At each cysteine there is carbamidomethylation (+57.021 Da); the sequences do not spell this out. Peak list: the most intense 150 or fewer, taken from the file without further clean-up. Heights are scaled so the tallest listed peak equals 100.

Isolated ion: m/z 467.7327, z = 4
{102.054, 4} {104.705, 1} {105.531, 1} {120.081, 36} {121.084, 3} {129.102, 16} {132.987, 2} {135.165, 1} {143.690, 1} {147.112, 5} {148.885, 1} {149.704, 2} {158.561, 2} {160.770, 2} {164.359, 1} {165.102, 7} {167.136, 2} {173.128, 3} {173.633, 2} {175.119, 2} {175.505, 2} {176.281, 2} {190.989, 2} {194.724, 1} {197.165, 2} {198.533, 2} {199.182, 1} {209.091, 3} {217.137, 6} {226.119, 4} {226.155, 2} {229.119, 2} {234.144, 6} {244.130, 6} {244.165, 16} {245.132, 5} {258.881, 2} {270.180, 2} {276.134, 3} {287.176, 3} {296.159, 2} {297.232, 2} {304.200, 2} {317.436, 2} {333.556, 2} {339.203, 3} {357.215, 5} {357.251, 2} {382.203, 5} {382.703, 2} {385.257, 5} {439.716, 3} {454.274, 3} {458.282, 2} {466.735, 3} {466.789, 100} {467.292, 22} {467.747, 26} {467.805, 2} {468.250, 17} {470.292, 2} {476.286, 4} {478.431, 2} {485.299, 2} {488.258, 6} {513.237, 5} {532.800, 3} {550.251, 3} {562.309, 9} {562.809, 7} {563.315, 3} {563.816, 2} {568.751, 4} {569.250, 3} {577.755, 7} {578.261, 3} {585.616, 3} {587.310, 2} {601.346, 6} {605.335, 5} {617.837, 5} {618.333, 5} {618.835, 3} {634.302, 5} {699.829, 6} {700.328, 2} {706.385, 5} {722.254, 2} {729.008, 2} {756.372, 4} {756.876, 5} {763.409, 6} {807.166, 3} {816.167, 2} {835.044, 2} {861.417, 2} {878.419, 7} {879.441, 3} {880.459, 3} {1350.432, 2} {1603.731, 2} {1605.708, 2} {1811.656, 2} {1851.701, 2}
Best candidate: IDKLMIEM(ox)DGTENKSK (confidence 0.99)
Modified residues: oxidation on M8
Elemental formula: C77H134N20O29S2
Monoisotopic mass: 1866.9067 Da
Precursor mass error: -2.7 ppm
Matched intensity: 27%
Cleavages seen: 14 of 15
Protein match: Alpha-enolase (ENO1, P06733)
Location: 90-105
Observed mass: 1866.902 Da
Assignments: {"147.112": "y1", "234.144": "y2", "476.286": "y4", "605.335": "y5", "706.385": "y6", "763.409": "y7", "382.203": "y7++", "878.419": "y8", "439.716": "y8++", "513.237": "y9++", "577.755": "y10++", "634.302": "y11++", "699.829": "y12++", "756.372": "y13++", "585.616": "y15+++", "229.119": "b2", "357.215": "b3", "470.292": "b4", "601.346": "b5", "861.417": "b15++", "129.102": "y1-H2O", "458.282": "y4-H2O", "587.310": "y5-H2O", "568.751": "y10-H2O++", "339.203": "b3-H2O", "488.258": "int DKLM", "102.054": "imm(E)", "382.703": "y7++ iso1", "569.250": "y10-H2O++ iso1", "578.261": "y10++ iso1", "700.328": "y12++ iso1", "756.876": "y13++ iso1"}

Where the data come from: The sample was taken from Homo sapiens. Cleavage enzyme: trypsin. These are HCD spectra.